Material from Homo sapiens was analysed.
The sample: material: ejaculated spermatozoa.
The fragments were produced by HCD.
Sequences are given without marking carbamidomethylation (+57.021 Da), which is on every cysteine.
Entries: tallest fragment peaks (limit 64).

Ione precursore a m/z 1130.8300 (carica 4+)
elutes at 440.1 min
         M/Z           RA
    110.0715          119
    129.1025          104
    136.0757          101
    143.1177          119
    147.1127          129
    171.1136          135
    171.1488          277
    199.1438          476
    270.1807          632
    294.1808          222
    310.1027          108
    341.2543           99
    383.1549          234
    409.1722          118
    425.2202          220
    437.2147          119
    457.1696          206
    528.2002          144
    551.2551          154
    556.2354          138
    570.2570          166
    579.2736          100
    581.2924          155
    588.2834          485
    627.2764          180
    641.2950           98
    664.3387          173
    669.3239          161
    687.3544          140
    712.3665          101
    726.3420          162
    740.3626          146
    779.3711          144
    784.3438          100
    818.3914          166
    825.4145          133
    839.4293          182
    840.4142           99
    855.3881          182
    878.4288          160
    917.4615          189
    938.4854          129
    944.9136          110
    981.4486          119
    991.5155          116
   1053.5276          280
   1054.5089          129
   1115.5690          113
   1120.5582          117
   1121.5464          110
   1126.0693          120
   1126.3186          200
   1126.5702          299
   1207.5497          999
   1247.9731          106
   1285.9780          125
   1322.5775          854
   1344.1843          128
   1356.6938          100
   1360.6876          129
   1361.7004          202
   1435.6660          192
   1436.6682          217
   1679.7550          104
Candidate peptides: {"N[Deamidated]GFGRIGRLVLRACMEKGVKVVAVNDPFIDPEYMVYMFK": "65%", "NGFGRIGRLVLRACMEKGVKVVAVN[Deamidated]DPFIDPEYMVYMFK": "20%", "none of these": "15%"}
From protein: Glyceraldehyde-3-phosphate dehydrogenase, testis-specific (GAPDHS, O14556) | Protein positions: 81-119 | Taxon: Homo sapiens | Neutral mass: 4519.291 Da
Interpreted peaks for the first candidate: {"129.1025": "y1-H2O", "136.0757": "immonium Y", "147.1127": "y1", "270.1807": "int VVA", "294.1808": "y2", "425.2202": "y3", "588.2834": "y4", "687.3544": "y5", "818.3914": "y6", "981.4486": "y7", "1126.3186": "prec-H2O^4", "1126.5702": "prec-NH3^4", "1207.5497": "y9", "1322.5775": "y10", "1435.6660": "y11", "1436.6682": "y11 iso1"}